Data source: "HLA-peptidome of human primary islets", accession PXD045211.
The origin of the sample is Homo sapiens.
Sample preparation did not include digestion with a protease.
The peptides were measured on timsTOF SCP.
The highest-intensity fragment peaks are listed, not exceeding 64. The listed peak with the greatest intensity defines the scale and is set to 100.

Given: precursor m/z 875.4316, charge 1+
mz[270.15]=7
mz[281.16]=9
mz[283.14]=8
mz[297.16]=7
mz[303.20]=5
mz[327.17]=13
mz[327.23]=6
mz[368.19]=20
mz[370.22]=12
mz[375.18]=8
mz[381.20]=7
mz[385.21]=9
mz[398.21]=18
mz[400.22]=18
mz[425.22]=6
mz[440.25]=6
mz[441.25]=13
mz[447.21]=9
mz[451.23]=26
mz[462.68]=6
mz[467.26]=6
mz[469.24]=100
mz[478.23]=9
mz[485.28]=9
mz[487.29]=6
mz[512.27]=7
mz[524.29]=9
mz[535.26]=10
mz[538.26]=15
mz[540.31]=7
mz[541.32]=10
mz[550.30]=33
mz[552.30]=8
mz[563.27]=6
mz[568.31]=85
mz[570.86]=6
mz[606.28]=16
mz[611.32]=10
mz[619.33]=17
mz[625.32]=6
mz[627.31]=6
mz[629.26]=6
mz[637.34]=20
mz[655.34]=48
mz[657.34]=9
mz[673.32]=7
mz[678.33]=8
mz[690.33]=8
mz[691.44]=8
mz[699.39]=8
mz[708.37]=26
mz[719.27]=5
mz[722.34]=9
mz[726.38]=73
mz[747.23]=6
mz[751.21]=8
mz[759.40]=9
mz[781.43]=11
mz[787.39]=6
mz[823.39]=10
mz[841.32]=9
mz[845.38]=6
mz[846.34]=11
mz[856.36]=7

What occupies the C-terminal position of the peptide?
Methionine (M)

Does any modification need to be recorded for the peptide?
None.

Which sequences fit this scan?
TPAGAAVSAM - firm, 99%

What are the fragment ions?
b3+ = 270.15; internal PAGA = 297.16; b4+ = 327.17; internal PAGAA = 368.19; a6+ = 441.25; b6-H2O+ = 451.23; internal PAGAAV = 467.26; b6+ = 469.24; y5+ = 478.23; a7+ = 540.31; b7-H2O+ = 550.30; b7+ = 568.31; b8-H2O+ = 637.34; b8+ = 655.34; b9-H2O+ = 708.37; b9+ = 726.38